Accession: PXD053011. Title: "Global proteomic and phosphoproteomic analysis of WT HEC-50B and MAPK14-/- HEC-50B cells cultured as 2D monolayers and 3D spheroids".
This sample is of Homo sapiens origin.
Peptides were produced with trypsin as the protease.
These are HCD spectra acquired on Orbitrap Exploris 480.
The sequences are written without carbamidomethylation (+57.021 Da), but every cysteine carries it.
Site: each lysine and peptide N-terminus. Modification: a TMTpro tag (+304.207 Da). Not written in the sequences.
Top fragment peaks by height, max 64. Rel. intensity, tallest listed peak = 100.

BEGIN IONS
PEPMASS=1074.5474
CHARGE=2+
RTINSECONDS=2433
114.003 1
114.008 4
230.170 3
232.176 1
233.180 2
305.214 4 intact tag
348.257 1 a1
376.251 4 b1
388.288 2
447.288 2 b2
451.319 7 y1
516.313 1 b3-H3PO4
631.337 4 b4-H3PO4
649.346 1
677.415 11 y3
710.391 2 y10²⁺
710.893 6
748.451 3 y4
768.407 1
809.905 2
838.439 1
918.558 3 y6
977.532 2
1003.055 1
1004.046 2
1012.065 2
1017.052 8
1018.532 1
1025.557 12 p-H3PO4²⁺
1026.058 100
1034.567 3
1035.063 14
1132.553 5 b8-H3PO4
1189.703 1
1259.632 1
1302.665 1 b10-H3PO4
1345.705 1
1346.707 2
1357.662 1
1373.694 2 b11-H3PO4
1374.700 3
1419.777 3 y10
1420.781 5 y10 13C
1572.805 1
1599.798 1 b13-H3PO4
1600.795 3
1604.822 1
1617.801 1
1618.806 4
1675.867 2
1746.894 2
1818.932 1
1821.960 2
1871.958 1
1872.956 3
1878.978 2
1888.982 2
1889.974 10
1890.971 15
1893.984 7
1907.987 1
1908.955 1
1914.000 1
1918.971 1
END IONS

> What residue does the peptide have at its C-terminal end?
Lysine [K].

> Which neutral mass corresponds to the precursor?
The value is 2147.080 Da, the product of (m/z − 1.00728) and 2.

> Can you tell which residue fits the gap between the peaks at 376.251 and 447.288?
With a residue mass of 71.037, alanine (A) matches the gap of 71.037.

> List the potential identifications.
AAS[+79.9663]DTERDGLAPEK (prob. 98%)

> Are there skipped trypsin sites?
1, C-terminal to R7.

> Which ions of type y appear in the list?
y1, y3, y4, y6 and y10.